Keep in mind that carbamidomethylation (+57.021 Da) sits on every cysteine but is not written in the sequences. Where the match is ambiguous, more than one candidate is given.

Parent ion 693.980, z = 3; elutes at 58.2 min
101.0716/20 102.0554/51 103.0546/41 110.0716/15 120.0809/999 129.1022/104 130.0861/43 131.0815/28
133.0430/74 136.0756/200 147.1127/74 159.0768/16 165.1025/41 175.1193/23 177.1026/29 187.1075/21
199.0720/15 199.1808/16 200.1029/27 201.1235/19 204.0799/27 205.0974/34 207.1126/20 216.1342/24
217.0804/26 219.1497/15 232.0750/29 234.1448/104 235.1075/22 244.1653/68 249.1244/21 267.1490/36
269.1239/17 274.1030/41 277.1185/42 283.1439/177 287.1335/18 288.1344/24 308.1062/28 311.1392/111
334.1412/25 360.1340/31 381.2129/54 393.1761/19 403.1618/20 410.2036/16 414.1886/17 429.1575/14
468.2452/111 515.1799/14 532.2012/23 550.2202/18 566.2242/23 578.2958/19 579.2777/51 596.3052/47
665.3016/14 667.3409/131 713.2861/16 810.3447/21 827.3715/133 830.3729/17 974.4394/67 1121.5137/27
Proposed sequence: YFVSEGFEFFCAQSFSK
Reliability: 0.99
Modifications: only the fixed ones
Chemical formula: C99H130N20O28S
Explained intensity: 86%
Bond coverage: 12 of 16
Source protein: Aspartate aminotransferase, cytoplasmic (GOT1, P17174)
Organism: Homo sapiens
Observed mass: 2078.918 Da
Order not shown by the fragments: Y1-F2, S4-F7
Fragment annotation:
101.0716	imm. Q
102.0554	imm. E
120.0809	imm. F
129.1022	y1-18
130.0861	y1-17
133.0430	imm. C(cam)
136.0756	imm. Y
147.1127	y1
177.1026	GF-28 internal
187.1075	VS internal
199.0720	SE-18 internal
200.1029	AQ internal
204.0799	CA-28 internal
205.0974	GF internal
207.1126	SF-28 internal
216.1342	y2-18
217.0804	SE internal
232.0750	CA internal
234.1448	y2
235.1075	SF internal
249.1244	FE-28 internal
269.1239	AQS-18 internal
274.1030	SEG internal
277.1185	FE internal
283.1439	a2
287.1335	AQS internal
308.1062	FC internal
311.1392	b2
334.1412	EGF internal
360.1340	CAQ internal
381.2129	y3
410.2036	b3
414.1886	y7^2
468.2452	y4
578.2958	y5-18
579.2777	y5-17
596.3052	y5
667.3409	y6
810.3447	y7-17
827.3715	y7
830.3729	b7
974.4394	y8
1121.5137	y9

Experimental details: Sample source (organism): Homo sapiens. Experimental condition: material: ejaculated spermatozoa. Proteins were cut into peptides with trypsin. The experiment used HCD for fragmentation.